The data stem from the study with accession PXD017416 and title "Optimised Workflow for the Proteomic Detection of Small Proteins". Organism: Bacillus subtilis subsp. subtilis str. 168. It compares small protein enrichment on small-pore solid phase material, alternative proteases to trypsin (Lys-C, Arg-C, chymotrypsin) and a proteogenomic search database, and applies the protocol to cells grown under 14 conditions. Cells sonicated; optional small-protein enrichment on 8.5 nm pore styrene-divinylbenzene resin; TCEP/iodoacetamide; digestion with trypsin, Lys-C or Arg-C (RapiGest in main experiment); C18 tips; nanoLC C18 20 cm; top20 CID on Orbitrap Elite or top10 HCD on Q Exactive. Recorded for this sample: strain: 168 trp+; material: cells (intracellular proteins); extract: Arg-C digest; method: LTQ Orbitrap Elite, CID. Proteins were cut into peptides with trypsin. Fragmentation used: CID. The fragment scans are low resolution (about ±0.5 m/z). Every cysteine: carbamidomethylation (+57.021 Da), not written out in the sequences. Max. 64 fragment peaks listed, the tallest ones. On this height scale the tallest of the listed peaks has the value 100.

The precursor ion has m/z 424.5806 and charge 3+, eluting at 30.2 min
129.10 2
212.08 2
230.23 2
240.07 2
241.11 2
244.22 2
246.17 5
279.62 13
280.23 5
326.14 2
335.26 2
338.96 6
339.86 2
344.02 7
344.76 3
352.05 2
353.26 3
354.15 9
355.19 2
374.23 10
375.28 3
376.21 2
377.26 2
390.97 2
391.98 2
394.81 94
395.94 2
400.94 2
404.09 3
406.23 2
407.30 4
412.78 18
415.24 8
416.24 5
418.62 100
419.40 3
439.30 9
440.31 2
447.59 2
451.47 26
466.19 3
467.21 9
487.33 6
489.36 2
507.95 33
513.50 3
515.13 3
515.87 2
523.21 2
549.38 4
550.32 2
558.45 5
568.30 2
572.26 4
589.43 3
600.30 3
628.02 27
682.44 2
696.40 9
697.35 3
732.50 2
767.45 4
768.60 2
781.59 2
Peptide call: QELITEALKAR (firm)
Theoretical neutral mass: 1270.7245 Da; Bonds covered: 8 of 10; Residues the ladder does not order: Q1-E2, T5-E6
Explained peaks:
129.10 2 ?
212.08 2 ?
230.23 2 ?
240.07 2 ?
241.11 2 ?
244.22 2 ?
246.17 5 y2
279.62 13 y5(2+)
280.23 5 ?
326.14 2 ?
335.26 2 ?
338.96 6 ?
339.86 2 ?
344.02 7 ?
344.76 3 ?
352.05 2 ?
353.26 3 b3-H2O
354.15 9 b3-NH3
355.19 2 b3-NH3 M+1
374.23 10 y3
375.28 3 y3 M+1
376.21 2 ?
377.26 2 ?
390.97 2 ?
391.98 2 ?
394.81 94 y7(2+)
395.94 2 ?
400.94 2 ?
404.09 3 ?
406.23 2 ?
407.30 4 ?
412.78 18 ?
415.24 8 ?
416.24 5 ?
418.62 100 precursor-H2O(3+)
419.40 3 ?
439.30 9 ?
440.31 2 ?
447.59 2 ?
451.47 26 y8(2+)
466.19 3 ?
467.21 9 b4-NH3
487.33 6 y4
489.36 2 ?
507.95 33 y9(2+)
513.50 3 ?
515.13 3 ?
515.87 2 ?
523.21 2 ?
549.38 4 b10(2+)
550.32 2 ?
558.45 5 y5
568.30 2 ?
572.26 4 ?
589.43 3 ?
600.30 3 ?
628.02 27 ?
682.44 2 ?
696.40 9 b6-H2O
697.35 3 b6-H2O M+1
732.50 2 ?
767.45 4 b7-H2O
768.60 2 b7-H2O M+1
781.59 2 ?